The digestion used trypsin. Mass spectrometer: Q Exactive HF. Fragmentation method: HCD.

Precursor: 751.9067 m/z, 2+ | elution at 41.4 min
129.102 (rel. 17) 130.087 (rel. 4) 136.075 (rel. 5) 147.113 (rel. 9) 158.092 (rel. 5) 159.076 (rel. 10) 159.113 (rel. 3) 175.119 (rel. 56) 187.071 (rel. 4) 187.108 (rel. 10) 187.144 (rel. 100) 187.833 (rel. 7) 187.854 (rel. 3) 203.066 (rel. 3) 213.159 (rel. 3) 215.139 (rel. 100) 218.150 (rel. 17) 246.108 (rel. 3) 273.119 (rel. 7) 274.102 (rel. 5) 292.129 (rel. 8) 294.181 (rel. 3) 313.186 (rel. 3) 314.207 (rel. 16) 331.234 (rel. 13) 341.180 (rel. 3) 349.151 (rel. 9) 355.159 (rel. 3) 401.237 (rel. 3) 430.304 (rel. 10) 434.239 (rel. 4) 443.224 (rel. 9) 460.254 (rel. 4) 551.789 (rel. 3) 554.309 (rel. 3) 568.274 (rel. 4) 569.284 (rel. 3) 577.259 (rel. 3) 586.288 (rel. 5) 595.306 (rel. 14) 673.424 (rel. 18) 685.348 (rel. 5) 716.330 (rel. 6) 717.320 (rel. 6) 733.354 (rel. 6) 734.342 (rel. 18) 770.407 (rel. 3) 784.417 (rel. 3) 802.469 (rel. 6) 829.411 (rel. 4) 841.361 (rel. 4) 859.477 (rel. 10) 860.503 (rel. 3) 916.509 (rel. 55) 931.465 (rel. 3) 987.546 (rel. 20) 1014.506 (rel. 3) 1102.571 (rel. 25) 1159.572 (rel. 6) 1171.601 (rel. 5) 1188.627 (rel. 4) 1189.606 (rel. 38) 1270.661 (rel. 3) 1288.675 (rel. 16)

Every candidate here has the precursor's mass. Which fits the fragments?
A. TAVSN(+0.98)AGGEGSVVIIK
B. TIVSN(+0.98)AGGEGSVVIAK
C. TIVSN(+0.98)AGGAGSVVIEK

B, which is TIVSN(+0.98)AGGEGSVVIAK. b and y ions with a match: 1 for A, 16 for B and 14 for C.

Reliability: 99%
Identified fragments:
  147.113 y1
  218.150 y2
  331.234 y3
  430.304 y4
  673.424 y7
  802.469 y8
  916.509 y10
  987.546 y11
  1102.571 y12
  551.789 y12^2
  1189.606 y13
  595.306 y13^2
  1288.675 y14
  215.139 b2
  314.207 b3
  401.237 b4
  129.102 y1-H2O
  130.087 y1-NH3
  1171.601 y13-H2O
  1270.661 y14-H2O
  187.144 a2
  159.076 int. N(+0.98)A-CO
  159.113 int. VS-CO
  187.071 int. N(+0.98)A
  187.108 int. VS
  203.066 int. SN(+0.98)
  213.159 int. IV
  274.102 int. SN(+0.98)A